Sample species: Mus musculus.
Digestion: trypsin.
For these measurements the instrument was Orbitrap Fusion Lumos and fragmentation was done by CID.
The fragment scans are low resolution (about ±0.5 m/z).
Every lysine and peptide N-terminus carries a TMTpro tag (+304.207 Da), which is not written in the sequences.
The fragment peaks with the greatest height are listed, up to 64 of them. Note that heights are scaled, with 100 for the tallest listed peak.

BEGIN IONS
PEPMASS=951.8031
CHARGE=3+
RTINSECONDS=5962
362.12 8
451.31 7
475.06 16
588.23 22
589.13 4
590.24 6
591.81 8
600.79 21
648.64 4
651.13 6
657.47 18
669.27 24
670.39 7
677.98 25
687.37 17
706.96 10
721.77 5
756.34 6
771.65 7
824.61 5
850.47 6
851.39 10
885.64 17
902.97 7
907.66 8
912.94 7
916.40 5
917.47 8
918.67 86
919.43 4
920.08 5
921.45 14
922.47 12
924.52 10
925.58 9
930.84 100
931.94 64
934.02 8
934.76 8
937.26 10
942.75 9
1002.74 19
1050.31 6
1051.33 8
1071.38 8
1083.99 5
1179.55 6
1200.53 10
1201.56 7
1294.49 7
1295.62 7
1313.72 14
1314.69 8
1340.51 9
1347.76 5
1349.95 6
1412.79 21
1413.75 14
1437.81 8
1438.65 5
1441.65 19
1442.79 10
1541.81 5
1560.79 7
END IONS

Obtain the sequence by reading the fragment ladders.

The precursor's neutral mass is 2852.387 Da, given m/z 951.8031 and charge 3+.

y series, read from the C-terminus, beginning at water plus a proton (19.018):
y? 475.06: +456.04 = residues left unassigned
y? 588.23: +113.17 = L/I
y? 687.37: +99.14 = V
y? 850.47: +163.10 = Y
y? 921.45: +70.98 = A
y? 1179.55: +258.10 = perhaps E + E
y? 1294.49: +114.94 = D
y? 1441.65: +147.16 = perhaps F, or M(+15.99)
From: last y ion; to: whole peptide (MH+); difference: 1411.74 = residues left unassigned

The b series is read from the N-terminus and starts from a proton (1.007):
b1 362.12: +361.11 = G with the terminal +304.21
b? 756.34: +394.22 = residues left unassigned
b? 885.64: +129.30 = E
b? 942.75: +57.11 = G
b? 1071.38: +128.63 = E
b? 1200.53: +129.15 = E
b? 1313.72: +113.19 = L/I
b? 1412.79: +99.07 = V

Partial sequence: G{394.22}EGEELV{147.16}D{258.10}AYVL{456.04}. Mass does not tell L from I, so L stands for either.

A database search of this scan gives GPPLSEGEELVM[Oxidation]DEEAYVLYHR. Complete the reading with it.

394.22 Da is PPLS, whose residues add up to 394.222.
147.16 Da is M[Oxidation], whose residues add up to 147.035.
258.10 Da is EE, whose residues add up to 258.085.
456.04 Da is YHR, whose residues add up to 456.223.
The whole peptide comes to 2852.386 Da, against 2852.387 measured.

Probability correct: 0.99
Identified fragments: 475.06 is y3, 588.23 is y4, 687.37 is y5, 850.47 is y6, 921.45 is y7, 1179.55 is y9, 590.24 is y9++, 1294.49 is y10, 1441.65 is y11, 362.12 is b1, 756.34 is b5, 885.64 is b6, 942.75 is b7, 1071.38 is b8, 1200.53 is b9, 600.79 is b9++, 1313.72 is b10, 1412.79 is b11, 706.96 is b11++, 1002.74 is b16++, 1340.51 is b21++, 924.52 is b7-H2O, 1295.62 is b10-H2O, 1541.81 is b12-H2O, 657.47 is b10++ or y16+++, 669.27 is b4 or y5-H2O, 589.13 is y4 isotope, 1201.56 is b9 isotope, 1314.69 is b10 isotope, 1413.75 is b11 isotope, 1442.79 is y11 isotope